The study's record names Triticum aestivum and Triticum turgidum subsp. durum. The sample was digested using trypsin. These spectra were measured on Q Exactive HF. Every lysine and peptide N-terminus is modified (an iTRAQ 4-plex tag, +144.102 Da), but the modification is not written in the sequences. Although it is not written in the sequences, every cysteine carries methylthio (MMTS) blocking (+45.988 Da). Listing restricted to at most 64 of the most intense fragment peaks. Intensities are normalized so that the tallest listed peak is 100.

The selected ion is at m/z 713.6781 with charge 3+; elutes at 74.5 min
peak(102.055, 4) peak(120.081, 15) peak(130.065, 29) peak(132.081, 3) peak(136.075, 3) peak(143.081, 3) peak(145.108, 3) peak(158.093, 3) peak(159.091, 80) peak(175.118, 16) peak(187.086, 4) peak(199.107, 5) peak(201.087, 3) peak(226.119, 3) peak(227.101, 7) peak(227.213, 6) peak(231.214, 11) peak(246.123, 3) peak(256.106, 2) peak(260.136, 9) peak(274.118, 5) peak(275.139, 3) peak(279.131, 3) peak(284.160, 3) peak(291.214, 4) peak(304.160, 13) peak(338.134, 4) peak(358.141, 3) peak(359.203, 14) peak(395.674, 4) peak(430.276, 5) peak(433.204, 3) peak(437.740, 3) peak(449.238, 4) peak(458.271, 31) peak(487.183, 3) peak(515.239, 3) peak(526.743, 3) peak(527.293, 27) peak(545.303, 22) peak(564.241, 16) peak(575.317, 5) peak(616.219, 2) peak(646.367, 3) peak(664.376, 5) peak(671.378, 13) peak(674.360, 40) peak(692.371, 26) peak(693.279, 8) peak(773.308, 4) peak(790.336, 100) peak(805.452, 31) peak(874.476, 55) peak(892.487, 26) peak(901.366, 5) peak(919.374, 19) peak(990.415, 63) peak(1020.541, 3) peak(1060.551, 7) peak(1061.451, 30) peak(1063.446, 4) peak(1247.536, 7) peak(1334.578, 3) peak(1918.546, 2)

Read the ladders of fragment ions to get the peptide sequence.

Converting the precursor at m/z 713.6781 (3+) to neutral mass gives 2138.012 Da.

The y-ion series, read from the C-terminus, with a start of 19.018 (water plus a proton):
y1 175.118: +156.100 = R
y2 304.160: +129.042 = E
y3 433.204: +129.044 = E
y4 564.241: +131.037 = M
y5 693.279: +129.038 = E
y6 790.336: +97.057 = P
y7 919.374: +129.038 = E
y8 990.415: +71.041 = A
y9 1061.451: +71.036 = A
y10 1247.536: +186.085 = W
What remains between the final y ion and the whole peptide (MH+)? 891.48 = a gap of unknown composition

b ladder (N-terminus first), start = proton (1.007):
b1 260.136: +259.129 = D with the terminal +144.10
b2 359.203: +99.067 = V
b3 458.271: +99.068 = V
b4 545.303: +87.032 = S
b5 692.371: +147.068 = F
b6 805.452: +113.081 = L/I
b7 892.487: +87.035 = S

The matching peptide is DVVSFLSWAAEPEMEER; 2138.011 Da is its calculated mass. These steps cannot tell L from I.

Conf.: 99%
What each peak is:
imm(E)	102.06
imm(F)	120.08
int. AA	143.08
intact tag	145.11
y1-17	158.09
imm(W)	159.09
y1	175.12
int. EP-28	199.11
int. AE	201.09
int. EP	227.10
int. SW-28	246.12
int. SW-18	256.11
b1	260.14
int. SW	274.12
y2	304.16
int. PEM	358.14
b2	359.20
y6^2	395.67
a3	430.28
y3	433.20
b3	458.27
int. EPEM	487.18
b4-18	527.29
b4	545.30
y4	564.24
a5	664.38
b5-18	674.36
b5	692.37
y5	693.28
y6-17	773.31
y6	790.34
b6	805.45
b7-18	874.48
b7	892.49
y7-18	901.37
y7	919.37
y8	990.42
b8-18	1060.55
y9	1061.45
y10	1247.54